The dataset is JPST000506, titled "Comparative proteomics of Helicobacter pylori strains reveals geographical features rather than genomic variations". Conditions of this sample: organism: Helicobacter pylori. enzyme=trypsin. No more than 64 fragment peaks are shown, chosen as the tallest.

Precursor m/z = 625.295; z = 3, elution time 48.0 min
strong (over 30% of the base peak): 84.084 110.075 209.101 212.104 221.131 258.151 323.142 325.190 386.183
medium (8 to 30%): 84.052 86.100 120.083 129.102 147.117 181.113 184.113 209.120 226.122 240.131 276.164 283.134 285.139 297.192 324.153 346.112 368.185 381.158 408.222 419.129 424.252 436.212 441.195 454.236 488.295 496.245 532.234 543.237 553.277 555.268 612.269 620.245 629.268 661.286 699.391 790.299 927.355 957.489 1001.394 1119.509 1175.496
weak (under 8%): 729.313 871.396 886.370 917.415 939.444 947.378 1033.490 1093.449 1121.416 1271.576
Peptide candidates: {"TFHAGDKC[Carbamidomethyl]EEPNLVEK": "90%"}
Chemical formula: C80H124N22O28S
Theoretical neutral mass: 1872.8676 Da
Intensity explained: 13%
Bond coverage: 3 of 15
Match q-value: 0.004
From protein: Elongation factor P (efp, P56004)
Order not fixed by the main ion series: T1-H3, A4-D6, K7-C8, E9-K16
Peaks accounted for: y1-H2O (129.102), a2 (221.131), b3 (386.183), b6 (629.268), y8 (957.489)